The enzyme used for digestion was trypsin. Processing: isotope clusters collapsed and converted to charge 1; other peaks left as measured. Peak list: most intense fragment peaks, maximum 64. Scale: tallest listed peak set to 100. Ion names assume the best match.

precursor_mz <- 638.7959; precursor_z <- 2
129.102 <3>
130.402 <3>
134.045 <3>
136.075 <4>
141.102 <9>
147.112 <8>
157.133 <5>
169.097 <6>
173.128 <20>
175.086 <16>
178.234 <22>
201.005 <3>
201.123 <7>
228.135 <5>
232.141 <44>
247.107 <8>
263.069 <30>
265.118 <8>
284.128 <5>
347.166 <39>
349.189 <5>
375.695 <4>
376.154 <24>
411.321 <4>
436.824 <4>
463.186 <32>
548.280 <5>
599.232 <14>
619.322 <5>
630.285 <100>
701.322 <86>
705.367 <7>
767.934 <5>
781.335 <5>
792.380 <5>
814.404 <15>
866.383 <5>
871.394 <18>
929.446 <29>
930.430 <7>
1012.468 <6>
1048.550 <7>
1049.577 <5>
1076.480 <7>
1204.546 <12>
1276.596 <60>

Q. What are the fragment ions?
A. {"232.141": "y(2) +GR", "347.166": "y(3) +N[Deamidated]", "630.285": "y(6) +PAD", "701.322": "y(7) +A", "814.404": "y(8) +I", "929.446": "y(9) +D", "1076.480": "y(10) +M[Oxidation]", "201.123": "b(2) +SL", "463.186": "b(4) +M[Oxidation]D", "930.430": "b(9)", "1012.468": "y(10)-CH4SO", "173.128": "a(2)", "141.102": "internal-AP-CO", "169.097": "internal-AP", "263.069": "internal-M[Oxidation]D", "376.154": "internal-LM[Oxidation]D"}

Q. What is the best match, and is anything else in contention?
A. SLM[Oxidation]DIAPADN[Deamidated]GR
Certainty: 99%

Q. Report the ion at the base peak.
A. mz=630.285; ion=y(6); description=the last 6 residues (PADNGR), charge 1+